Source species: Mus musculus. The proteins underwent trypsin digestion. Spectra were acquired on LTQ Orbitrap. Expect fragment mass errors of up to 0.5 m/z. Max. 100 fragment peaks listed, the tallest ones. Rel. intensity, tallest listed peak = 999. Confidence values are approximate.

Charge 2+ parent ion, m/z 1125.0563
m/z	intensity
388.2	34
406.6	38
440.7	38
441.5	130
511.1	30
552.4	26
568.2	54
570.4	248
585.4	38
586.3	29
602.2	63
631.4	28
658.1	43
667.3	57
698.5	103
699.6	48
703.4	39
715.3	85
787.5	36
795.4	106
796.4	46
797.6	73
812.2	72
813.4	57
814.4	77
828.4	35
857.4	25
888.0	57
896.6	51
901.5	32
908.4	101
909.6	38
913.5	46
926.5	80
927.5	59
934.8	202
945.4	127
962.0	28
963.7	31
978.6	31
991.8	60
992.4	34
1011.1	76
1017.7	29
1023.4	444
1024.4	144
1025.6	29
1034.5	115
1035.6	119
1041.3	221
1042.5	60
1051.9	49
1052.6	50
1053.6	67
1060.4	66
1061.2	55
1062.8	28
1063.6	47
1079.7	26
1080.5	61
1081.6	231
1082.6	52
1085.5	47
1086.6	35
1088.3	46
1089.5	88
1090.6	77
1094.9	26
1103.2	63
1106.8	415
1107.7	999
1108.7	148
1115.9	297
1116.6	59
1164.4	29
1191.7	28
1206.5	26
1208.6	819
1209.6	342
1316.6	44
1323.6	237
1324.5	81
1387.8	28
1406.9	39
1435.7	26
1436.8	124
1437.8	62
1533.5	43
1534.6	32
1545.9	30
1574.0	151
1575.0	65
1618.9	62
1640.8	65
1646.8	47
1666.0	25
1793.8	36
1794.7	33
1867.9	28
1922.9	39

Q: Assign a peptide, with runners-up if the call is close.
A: EHDFFHLDPTNVVLFEQR(+6)
Confidence in the match: 0.99
Lower-ranked matches: none in contention

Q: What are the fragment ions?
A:
ion	m/z
y10	1208.6
b8-H2O	1023.4
y10 isotope	1209.6
precursor-H2O(2+)	1115.9
y11	1323.6
b8	1041.3
y15(2+)	934.8
y13	1574.0
b8-H2O isotope	1024.4
y12	1436.8
b6-H2O	795.4
y5	698.5
b7-H2O	908.4
y11 isotope	1324.5
b7	926.5
y6	797.6
y13 isotope	1575.0
y12 isotope	1437.8
b8 isotope	1042.5
b7 isotope	927.5
y4-NH3	568.2
y7	896.6
y5 isotope	699.6
b14-H2O	1646.8
b6-H2O isotope	796.4
b5-H2O	658.1
b16-H2O	1922.9
b7-H2O isotope	909.6
y4	585.4
b15-H2O	1793.8
y13(2+)	787.5
b15-H2O isotope	1794.7
b4-H2O	511.1
y10-NH3	1191.7
y15	1867.9
b12-NH3	1435.7